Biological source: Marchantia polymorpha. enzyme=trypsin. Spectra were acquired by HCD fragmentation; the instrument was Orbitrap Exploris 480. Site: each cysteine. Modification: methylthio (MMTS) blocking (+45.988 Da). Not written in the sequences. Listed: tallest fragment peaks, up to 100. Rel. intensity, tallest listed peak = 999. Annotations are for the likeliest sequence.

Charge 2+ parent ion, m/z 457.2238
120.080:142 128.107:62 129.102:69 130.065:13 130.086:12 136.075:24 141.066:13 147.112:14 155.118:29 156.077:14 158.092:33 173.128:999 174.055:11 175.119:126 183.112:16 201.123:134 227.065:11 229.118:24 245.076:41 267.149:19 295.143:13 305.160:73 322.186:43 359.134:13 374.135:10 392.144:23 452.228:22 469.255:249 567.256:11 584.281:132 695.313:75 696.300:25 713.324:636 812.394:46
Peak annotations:
* 175.119 = y_1
* 322.186 = y_2
* 469.255 = y_3
* 584.281 = y_4
* 713.324 = y_5
* 812.394 = y_6
* 201.123 = b_2
* 158.092 = y_1-17
* 305.160 = y_2-17
* 452.228 = y_3-17
* 567.256 = y_4-17
* 695.313 = y_5-18
* 696.300 = y_5-17
* 183.112 = b_2-18
* 173.128 = a_2
* 227.065 = internal ED-18
* 229.118 = internal VE
* 245.076 = internal ED
* 267.149 = internal FF-28
* 295.143 = internal FF
* 374.135 = internal EDF-18
* 392.144 = internal EDF
* 120.080 = immonium F
Candidate peptides:
1. TVEDFFR (confidence 99%)
Mods: none
Calculated monoisotopic mass: 912.4341 Da
Error: -1.2 ppm
Explained intensity: 91%
Cleavages seen: 6 of 6
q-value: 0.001